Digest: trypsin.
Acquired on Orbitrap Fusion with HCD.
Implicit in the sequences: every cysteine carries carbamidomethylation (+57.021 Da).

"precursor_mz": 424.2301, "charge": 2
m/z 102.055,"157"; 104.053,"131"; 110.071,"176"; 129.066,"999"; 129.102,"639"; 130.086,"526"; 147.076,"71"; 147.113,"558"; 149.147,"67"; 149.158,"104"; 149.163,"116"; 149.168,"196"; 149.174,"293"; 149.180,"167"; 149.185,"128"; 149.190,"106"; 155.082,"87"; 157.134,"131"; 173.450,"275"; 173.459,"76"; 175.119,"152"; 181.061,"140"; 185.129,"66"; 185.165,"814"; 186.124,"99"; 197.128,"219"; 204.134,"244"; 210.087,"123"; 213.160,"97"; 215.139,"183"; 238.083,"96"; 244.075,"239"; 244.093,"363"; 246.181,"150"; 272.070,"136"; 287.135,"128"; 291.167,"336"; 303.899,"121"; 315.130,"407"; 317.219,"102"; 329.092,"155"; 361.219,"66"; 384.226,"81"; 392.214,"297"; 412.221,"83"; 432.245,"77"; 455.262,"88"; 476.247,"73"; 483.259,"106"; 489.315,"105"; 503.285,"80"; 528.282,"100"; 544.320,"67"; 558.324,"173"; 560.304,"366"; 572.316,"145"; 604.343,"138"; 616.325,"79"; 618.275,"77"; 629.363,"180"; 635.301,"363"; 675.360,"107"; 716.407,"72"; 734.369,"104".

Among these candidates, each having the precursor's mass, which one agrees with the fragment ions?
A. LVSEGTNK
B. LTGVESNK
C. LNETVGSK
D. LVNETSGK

Choose D, LVNETSGK.

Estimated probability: 0.99
Fragment ions: 102.06 immonium E, 129.10 y1-H2O+, 130.09 y1-NH3+, 147.11 y1+, 185.17 a2+, 186.12 y2-H2O+, 204.13 y2+, 213.16 b2+, 291.17 y3+, 392.21 y4+, 618.28 y6-NH3+, 635.30 y6+, 734.37 y7+